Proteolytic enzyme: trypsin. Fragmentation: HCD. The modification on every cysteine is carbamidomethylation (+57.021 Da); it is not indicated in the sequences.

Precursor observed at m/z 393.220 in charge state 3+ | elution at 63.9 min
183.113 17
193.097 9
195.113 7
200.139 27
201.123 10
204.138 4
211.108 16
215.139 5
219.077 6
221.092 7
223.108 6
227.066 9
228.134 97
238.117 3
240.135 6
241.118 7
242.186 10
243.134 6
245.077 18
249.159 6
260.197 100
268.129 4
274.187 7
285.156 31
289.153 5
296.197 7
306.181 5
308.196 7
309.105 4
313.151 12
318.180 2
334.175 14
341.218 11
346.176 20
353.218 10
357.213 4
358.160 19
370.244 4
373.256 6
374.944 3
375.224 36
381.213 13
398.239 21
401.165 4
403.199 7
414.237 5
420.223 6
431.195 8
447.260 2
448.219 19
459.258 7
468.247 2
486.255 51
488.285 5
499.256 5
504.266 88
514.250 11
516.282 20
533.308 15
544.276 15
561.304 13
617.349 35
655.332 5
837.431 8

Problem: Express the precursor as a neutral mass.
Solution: 1176.638 Da, which is the difference m/z − 1.00728 multiplied by 3.

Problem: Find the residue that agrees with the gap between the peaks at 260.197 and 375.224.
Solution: The residue matching the gap of 115.027 is aspartate (D), residue mass 115.027.

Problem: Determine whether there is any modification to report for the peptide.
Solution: The answer is no.

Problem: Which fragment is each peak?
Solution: 260.197 is y_2, 375.224 is y_3, 504.266 is y_4, 617.349 is y_5, 837.431 is y_7, 228.134 is b_2, 341.218 is b_3, 398.239 is b_4, 561.304 is b_5, 242.186 is y_2-H2O, 357.213 is y_3-H2O, 486.255 is y_4-H2O, 211.108 is b_2-NH3, 381.213 is b_4-NH3, 544.276 is b_5-NH3, 200.139 is a_2, 370.244 is a_4, 533.308 is a_5, 193.097 is internal GY-CO, 215.139 is internal IE-CO, 221.092 is internal GY, 227.066 is internal ED-H2O, 243.134 is internal IE, 245.077 is internal ED, 285.156 is internal NIG, 334.175 is internal IGY, 358.160 is internal IED, 447.260 is internal IGYI, 448.219 is internal NIGY

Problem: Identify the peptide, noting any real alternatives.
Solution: LNIGYIEDLK
Reliability: 99%
Other candidates: nothing close

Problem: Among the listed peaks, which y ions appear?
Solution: y2, y3, y4, y5 and y7.

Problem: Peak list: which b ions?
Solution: b2, b3, b4 and b5.

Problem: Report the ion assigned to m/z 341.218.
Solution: Peak m/z 341.218 -> b_3: the first 3 residues (LNI), charge 1+.

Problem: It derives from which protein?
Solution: Plasminogen activator inhibitor 2 (SERPINB2, P05120), residues 241 to 250.